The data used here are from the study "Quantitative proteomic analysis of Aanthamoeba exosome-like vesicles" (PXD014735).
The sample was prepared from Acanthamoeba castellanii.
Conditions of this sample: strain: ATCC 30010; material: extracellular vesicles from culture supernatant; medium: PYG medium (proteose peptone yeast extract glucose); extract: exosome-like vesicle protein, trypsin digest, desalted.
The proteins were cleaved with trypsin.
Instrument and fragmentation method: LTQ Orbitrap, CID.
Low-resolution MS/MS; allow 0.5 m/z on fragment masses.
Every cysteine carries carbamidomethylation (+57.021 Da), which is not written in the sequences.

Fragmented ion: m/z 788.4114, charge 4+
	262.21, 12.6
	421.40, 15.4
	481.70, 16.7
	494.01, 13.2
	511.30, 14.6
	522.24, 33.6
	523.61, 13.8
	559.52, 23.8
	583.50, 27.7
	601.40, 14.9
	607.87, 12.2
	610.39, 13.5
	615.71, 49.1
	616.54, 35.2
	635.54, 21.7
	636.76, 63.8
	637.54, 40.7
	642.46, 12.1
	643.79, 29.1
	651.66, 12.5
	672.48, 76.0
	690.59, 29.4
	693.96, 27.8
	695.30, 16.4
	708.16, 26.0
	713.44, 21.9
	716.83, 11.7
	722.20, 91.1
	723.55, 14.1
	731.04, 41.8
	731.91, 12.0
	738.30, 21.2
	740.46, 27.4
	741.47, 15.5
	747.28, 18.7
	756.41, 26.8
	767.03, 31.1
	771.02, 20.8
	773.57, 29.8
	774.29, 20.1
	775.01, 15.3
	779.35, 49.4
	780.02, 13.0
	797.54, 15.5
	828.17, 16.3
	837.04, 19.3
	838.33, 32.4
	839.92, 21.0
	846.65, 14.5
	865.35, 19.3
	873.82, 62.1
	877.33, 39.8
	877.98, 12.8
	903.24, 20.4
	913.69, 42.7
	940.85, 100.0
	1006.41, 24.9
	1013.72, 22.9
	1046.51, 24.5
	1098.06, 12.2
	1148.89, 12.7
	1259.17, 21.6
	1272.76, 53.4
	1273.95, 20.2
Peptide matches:
1) TVIDNVEGKPVQVVLTADPDFYDIFIDK: 99%
Mods: none
Mass error: -0.2 ppm
Intensity explained: 24%
Cleavages seen: 10 of 27
From protein: Inosineuridine preferring nucleoside hydrolase family protein (ACA1_101060, L8GG65)
Position in protein: 306-333
Protein's organism: Acanthamoeba castellanii
Fragment annotation: y2 = 262.21, y4 = 522.24, y5 = 635.54, b6 = 642.46, b13(2+) = 690.59, b14-18(2+) = 731.04, y14(2+) = 837.04, b16-18(2+) = 838.33, b17-18(2+) = 873.82, y7 = 913.69, b20(2+) = 1046.51, y19(2+) = 1098.06, y10 = 1272.76, y10 isotope = 1273.95